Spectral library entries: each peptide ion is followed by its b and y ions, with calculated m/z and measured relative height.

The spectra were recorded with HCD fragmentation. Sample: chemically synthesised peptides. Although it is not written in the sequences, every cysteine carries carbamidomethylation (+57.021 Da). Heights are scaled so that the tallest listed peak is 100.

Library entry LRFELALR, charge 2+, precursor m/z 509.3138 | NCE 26
1) 175.119/97 y1
2) 270.192/25 b2
3) 288.203/3 y2
4) 359.240/4 y3
5) 452.772/11 y7^2
6) 472.324/42 y4
7) 546.303/40 b4
8) 601.367/13 y5
9) 659.388/17 b5
10) 730.425/56 b6
11) 748.435/100 y6
12) 843.509/82 b7

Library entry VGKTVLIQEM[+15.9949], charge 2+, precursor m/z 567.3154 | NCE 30
1) 157.097/6 b2
2) 166.053/100 y1
3) 285.192/15 b3
4) 295.096/64 y2
5) 356.242/3 b7^2
6) 386.240/18 b4
7) 420.271/6 b8^2
8) 423.154/53 y3
9) 484.792/5 b9^2
10) 485.308/40 b5
11) 536.238/26 y4
12) 598.392/70 b6
13) 649.323/16 y5
14) 711.476/66 b7
15) 748.391/3 y6
16) 839.535/25 b8
17) 968.578/15 b9
18) 1034.555/9 y9

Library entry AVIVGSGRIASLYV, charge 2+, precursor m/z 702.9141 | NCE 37
1) 118.086/8 y1
2) 171.113/97 b2
3) 281.150/59 y2
4) 284.197/79 b3
5) 370.724/1 b8^2
6) 383.265/5 b4
7) 740.441/9 b8
8) 821.488/2 y7
9) 853.525/3 b9
10) 878.509/12 y8
11) 924.562/9 b10
12) 965.541/15 y9
13) 1011.595/27 b11
14) 1022.563/100 y10
15) 1121.631/60 y11
16) 1124.679/27 b12
17) 1234.715/16 y12
18) 1287.742/2 b13